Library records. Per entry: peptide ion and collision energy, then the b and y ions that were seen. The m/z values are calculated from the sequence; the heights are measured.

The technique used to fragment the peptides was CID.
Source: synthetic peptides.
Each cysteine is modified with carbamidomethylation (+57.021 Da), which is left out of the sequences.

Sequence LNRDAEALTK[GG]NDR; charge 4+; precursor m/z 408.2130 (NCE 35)
[175.119,10] "y1"
[228.134,2] "b2"
[250.135,5] "b4++"
[285.653,6] "b5++"
[287.491,3] "y6+++"
[290.146,4] "y2"
[311.170,4] "y7+++"
[323.667,8] "y4++"
[350.175,16] "b6++"
[354.184,1] "y8+++"
[374.191,28] "y5++"
[377.863,2] "y9+++"
[384.235,3] "b3"
[385.693,12] "b7++"
[430.733,23] "y6++"
[442.235,5] "b8++"
[447.569,2] "b11+++"
[466.251,44] "y7++"
[468.239,19] "y11+++"
[485.911,3] "b12+++"
[492.759,7] "b9++"
[499.262,4] "b4"
[506.254,100] "y12+++"
[530.773,7] "y8++"
[566.291,3] "y9++"
[570.299,5] "b5"
[646.327,3] "y4"
[699.342,4] "b6"
[747.374,4] "y5"
[770.379,5] "b7"

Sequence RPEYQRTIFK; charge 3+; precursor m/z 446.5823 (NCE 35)
[147.113,5] "y1"
[254.161,4] "b2"
[294.181,5] "y2"
[383.204,8] "b3"
[415.717,4] "b6++"
[466.241,8] "b7++"
[478.272,11] "y7++"
[508.313,7] "y4"
[522.783,32] "b8++"
[542.793,2] "y8++"
[546.267,1] "b4"
[591.319,7] "y9++"
[596.317,100] "b9++"

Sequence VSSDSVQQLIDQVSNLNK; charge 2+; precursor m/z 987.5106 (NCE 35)
[374.240,7] "y3"
[389.167,3] "b4"
[476.199,3] "b5"
[488.283,14] "y4"
[575.267,62] "b6"
[674.383,21] "y6"
[703.326,8] "b7"
[793.431,2] "y14++"
[802.442,22] "y7"
[831.384,10] "b8"
[894.460,8] "y16++"
[917.469,100] "y8"
[937.976,3] "y17++"
[944.468,21] "b9"
[1030.553,48] "y9"
[1057.552,28] "b10"
[1143.637,36] "y10"
[1172.579,13] "b11"
[1271.695,25] "y11"
[1300.638,10] "b12"
[1399.706,54] "b13"
[1486.738,7] "b14"
[1498.822,3] "y13"
[1585.854,6] "y14"
[1600.781,6] "b15"
[1713.865,9] "b16"
[1827.908,3] "b17"

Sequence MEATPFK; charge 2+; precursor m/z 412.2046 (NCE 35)
[147.113,3] "y1"
[261.090,42] "b2"
[294.181,1] "y2"
[332.127,7] "b3"
[346.684,2] "y6++"
[391.234,11] "y3"
[433.175,4] "b4"
[492.282,9] "y4"
[530.228,3] "b5"
[563.319,100] "y5"
[677.296,2] "b6"
[692.361,44] "y6"

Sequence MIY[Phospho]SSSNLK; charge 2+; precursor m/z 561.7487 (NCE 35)
[245.132,13] "b2"
[374.240,2] "y3"
[439.686,2] "y7++"
[461.272,3] "y4"
[488.161,13] "b3"
[496.228,17] "y8++"
[548.304,5] "y5"
[575.194,1] "b4"
[635.336,15] "y6"
[863.300,1] "b7"
[878.366,100] "y7"
[976.385,3] "b8"
[991.450,9] "y8"

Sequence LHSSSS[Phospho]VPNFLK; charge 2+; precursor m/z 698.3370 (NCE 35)
[251.150,63] "b2"
[260.197,10] "y2"
[338.182,12] "b3"
[340.126,4] "b6++"
[359.218,9] "y6++"
[389.660,2] "b7++"
[407.265,9] "y3"
[425.214,8] "b4"
[438.187,3] "b8++"
[442.717,4] "y7++"
[486.234,11] "y8++"
[495.208,1] "b9++"
[512.246,7] "b5"
[521.308,4] "y4"
[529.750,4] "y9++"
[568.742,12] "b10++"
[573.266,10] "y10++"
[618.361,100] "y5"
[625.284,4] "b11++"
[641.795,39] "y11++"
[679.245,9] "b6"
[717.429,22] "y6"
[778.313,21] "b7"
[875.366,3] "b8"
[884.428,5] "y7"
[971.460,6] "y8"
[989.409,2] "b9"
[1058.492,16] "y9"
[1136.477,8] "b10"
[1145.524,66] "y10"
[1249.561,15] "b11"

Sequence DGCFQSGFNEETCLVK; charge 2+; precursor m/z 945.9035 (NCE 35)
[333.086,5] "b3"
[359.265,3] "y3"
[480.155,7] "b4"
[496.740,3] "y8++"
[519.296,13] "y4"
[570.274,4] "y9++"
[608.213,15] "b5"
[620.344,23] "y5"
[642.300,6] "y11++"
[695.245,10] "b6"
[706.330,7] "y12++"
[749.386,25] "y6"
[752.267,6] "b7"
[779.864,11] "y13++"
[859.879,20] "y14++"
[878.429,19] "y7"
[888.390,10] "y15++"
[899.335,15] "b8"
[992.472,60] "y8"
[1013.378,3] "b9"
[1139.540,20] "y9"
[1142.421,10] "b10"
[1196.562,64] "y10"
[1271.463,8] "b11"
[1283.594,100] "y11"
[1372.511,5] "b12"
[1411.652,28] "y12"
[1532.542,1] "b13"
[1558.721,9] "y13"
[1645.626,16] "b14"
[1744.694,23] "b15"

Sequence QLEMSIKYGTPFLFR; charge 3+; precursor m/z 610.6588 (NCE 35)
[322.187,12] "y2"
[340.200,100] "y5++"
[390.724,6] "y6++"
[435.271,12] "y3"
[500.766,6] "y8++"
[564.814,12] "y9++"
[576.292,12] "b10++"
[582.340,24] "y4"
[589.265,6] "b5"
[621.356,6] "y10++"
[664.872,18] "y11++"
[679.393,88] "y5"
[730.392,29] "y12++"
[794.913,71] "y13++"
[837.462,12] "y7"
[851.455,12] "y14++"
[1000.525,12] "y8"

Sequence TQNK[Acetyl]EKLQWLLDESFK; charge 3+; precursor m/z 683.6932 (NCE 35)
[230.114,6] "b2"
[294.181,1] "y2"
[344.156,1] "b3"
[381.213,4] "y3"
[442.745,2] "b7++"
[506.775,6] "b8++"
[510.256,10] "y4"
[514.262,5] "b4"
[519.269,4] "y8++"
[583.298,4] "y9++"
[599.814,10] "b9++"
[625.283,19] "y5"
[639.840,3] "y10++"
[643.305,7] "b5"
[656.356,18] "b10++"
[703.888,7] "y11++"
[712.898,6] "b11++"
[738.367,47] "y6"
[768.409,12] "y12++"
[770.412,4] "b12++"
[771.400,4] "b6"
[851.451,26] "y7"
[853.462,14] "y13++"
[884.484,7] "b7"
[910.483,100] "y14++"
[951.983,1] "b15++"
[1012.542,7] "b8"
[1037.530,27] "y8"
[1165.589,4] "y9"
[1278.673,2] "y10"
[1311.706,1] "b10"

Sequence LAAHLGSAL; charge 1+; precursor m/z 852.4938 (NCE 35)
[290.171,1] "y3"
[393.224,22] "b4"
[460.277,6] "y5"
[506.309,55] "b5"
[563.330,23] "b6"
[597.336,33] "y6"
[650.362,45] "b7"
[668.373,19] "y7"
[721.399,100] "b8"
[739.410,7] "y8"

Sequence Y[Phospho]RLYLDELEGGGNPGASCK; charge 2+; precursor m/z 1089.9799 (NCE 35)
[394.175,7] "y3"
[465.213,2] "y4"
[513.222,2] "b3"
[517.223,3] "y11++"
[522.234,3] "y5"
[573.765,1] "y12++"
[619.287,46] "y6"
[676.285,7] "b4"
[733.330,5] "y7"
[789.370,11] "b5"
[790.351,9] "y8"
[847.373,9] "y9"
[890.415,2] "y17++"
[893.396,1] "b16++"
[904.396,100] "y10"
[936.912,2] "b17++"
[968.465,2] "y18++"
[1016.927,8] "b18++"
[1033.439,34] "y11"
[1146.523,27] "y12"
[1275.566,77] "y13"
[1332.587,9] "b10"
[1389.609,10] "b11"
[1390.590,13] "y14"
[1446.630,12] "b12"
[1503.674,7] "y15"
[1560.673,67] "b13"
[1657.726,2] "b14"
[1666.738,3] "y16"
[1714.747,5] "b15"
[1779.822,3] "y17"
[1785.784,11] "b16"